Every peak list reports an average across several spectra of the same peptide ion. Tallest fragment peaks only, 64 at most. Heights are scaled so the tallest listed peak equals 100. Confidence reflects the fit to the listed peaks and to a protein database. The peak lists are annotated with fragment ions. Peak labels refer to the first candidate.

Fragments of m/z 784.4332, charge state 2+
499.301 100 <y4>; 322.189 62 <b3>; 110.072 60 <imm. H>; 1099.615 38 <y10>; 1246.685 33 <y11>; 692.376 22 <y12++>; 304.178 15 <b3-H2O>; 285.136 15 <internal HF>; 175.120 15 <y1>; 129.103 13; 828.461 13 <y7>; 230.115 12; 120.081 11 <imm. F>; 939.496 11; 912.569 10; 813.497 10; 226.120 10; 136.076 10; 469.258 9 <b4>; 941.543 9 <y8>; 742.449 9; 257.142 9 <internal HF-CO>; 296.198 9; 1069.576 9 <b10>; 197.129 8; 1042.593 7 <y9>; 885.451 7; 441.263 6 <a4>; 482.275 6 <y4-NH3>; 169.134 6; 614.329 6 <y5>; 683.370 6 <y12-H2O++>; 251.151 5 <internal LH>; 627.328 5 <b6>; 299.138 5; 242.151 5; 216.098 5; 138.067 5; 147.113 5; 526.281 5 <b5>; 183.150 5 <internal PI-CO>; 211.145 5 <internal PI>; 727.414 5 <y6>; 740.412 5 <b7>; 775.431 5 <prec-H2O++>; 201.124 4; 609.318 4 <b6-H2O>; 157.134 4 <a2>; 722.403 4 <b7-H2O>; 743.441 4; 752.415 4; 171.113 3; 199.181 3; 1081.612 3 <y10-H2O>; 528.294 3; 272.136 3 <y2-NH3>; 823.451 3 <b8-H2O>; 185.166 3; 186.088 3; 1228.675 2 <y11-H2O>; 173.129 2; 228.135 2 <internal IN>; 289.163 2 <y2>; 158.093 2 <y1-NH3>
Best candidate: ALHFGTLTIDPINR
Match probability: 99%
Modified residues: none
Calculated mass: 1566.8518 Da
Protein match: Transcriptional regulatory protein RstA (rstA, P52108)
Residues: 138-151
Residues whose order the peaks leave open: A1-L2, P11-I12

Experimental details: This one is from Escherichia coli. Fragmentation | HCD.